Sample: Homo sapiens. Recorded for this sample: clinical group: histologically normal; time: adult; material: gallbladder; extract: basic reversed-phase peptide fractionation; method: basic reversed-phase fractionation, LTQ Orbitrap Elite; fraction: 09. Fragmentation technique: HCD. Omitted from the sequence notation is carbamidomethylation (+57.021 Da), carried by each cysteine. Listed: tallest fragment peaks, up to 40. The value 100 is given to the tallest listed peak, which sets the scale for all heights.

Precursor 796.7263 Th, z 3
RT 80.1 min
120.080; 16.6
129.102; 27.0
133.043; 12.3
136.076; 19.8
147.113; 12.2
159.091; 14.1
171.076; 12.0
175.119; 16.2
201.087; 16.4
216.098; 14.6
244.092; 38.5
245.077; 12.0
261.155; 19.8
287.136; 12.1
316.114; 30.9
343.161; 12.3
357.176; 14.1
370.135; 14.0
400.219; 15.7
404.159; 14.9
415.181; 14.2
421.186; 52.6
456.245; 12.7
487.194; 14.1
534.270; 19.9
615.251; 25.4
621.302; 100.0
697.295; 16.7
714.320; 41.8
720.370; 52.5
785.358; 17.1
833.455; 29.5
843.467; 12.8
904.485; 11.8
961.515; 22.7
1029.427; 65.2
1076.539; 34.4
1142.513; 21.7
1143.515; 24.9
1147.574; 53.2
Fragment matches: 147.113 y1; 261.155 y2; 421.186 y3; 534.270 y4; 621.302 y5; 720.370 y6; 833.455 y7; 904.485 y8; 961.515 y9; 1076.539 y10; 1147.574 y11; 487.194 b4; 615.251 b5; 714.320 b6; 785.358 b7; 1029.427 b9; 1142.513 b10; 129.102 y1-H2O; 404.159 y3-NH3; 697.295 b6-NH3; 201.087 internal AE; 216.098 internal QD-CO; 244.092 internal QD; 245.077 internal ED; 316.114 internal AED; 343.161 internal DQV; 357.176 internal N(+0.98)GAL; 415.181 internal VAED; 133.043 Imm-C(cam); 159.091 Imm-W; 1143.515 b10 iso1
Best candidate: WGQDQVAEDLVAN(+0.98)GALVSICNK
Probability: 99%
Competing matches: nothing close
PTMs: deamidation on N13; Elemental formula: C102H162N28O36S; Calculated monoisotopic mass: 2387.1427 Da; Precursor error: +6.0 ppm; Matched intensity: 87%; Bond coverage: 17 of 21; Protein match: Scaffold protein ILK (ILK, Q13418); Species: Homo sapiens